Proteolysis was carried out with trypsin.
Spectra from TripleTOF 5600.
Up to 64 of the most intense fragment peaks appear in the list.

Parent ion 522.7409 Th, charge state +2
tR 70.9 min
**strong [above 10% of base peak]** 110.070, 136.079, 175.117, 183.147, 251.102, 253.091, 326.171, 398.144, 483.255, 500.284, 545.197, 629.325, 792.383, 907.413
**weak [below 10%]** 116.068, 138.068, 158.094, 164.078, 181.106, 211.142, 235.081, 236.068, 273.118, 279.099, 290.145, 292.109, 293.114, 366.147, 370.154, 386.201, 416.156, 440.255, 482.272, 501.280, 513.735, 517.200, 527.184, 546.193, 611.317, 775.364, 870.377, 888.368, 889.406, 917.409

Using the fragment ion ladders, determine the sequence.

Precursor m/z = 522.7409, charge = 2+, neutral mass = 1043.467 Da.

y series read C-terminus first; origin at water plus a proton (19.018):
y1 175.117: +156.099 = R
y2 290.145: +115.028 = D
y4 500.284: +210.139 = a mass that would fit L/I + P
y5 629.325: +129.041 = E
y6 792.383: +163.058 = Y
y7 907.413: +115.030 = D
Last y ion to whole peptide (MH+): 137.06 = H

b series (read from the N-terminus; start 1.007, a proton):
b2 253.091: +252.084 = a mass that would fit D + H
b3 416.156: +163.065 = Y
b4 545.197: +129.041 = E
b ion 870.377: +325.180 = residues left unassigned
MH+ - H2O - last b ion: 156.09 = R

The steps fix HDYE(210.139 Da)DR, where a mass stands for residues that they leave open.

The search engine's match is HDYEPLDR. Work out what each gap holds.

The gap of 210.139 is PL, calculated 210.137.
Peptide mass: 1043.467 Da (calculated).

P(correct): 99%
Peak annotations: H immonium at 110.070, y6 at 792.383, y7 at 907.413, b2 at 253.091, y4 at 500.284, y1 at 175.117, b3-H2O at 398.144, int(DY-CO) at 251.102, b4 at 545.197, y4-NH3 at 483.255, int(PL-CO) at 183.147, y5 at 629.325, int(PLD) at 326.171, y2-NH3 at 273.118, b2-H2O at 235.081, b3 at 416.156, y1-NH3 at 158.094, prec-H2O^2+ at 513.735, int(PL) at 211.142, b7 at 870.377, y7-H2O at 889.406, int(YE) at 293.114, int(DY) at 279.099, y2 at 290.145, y3-NH3 at 386.201, b4-H2O at 527.184, y6-NH3 at 775.364, y4-H2O at 482.272, a4 at 517.200, y5-H2O at 611.317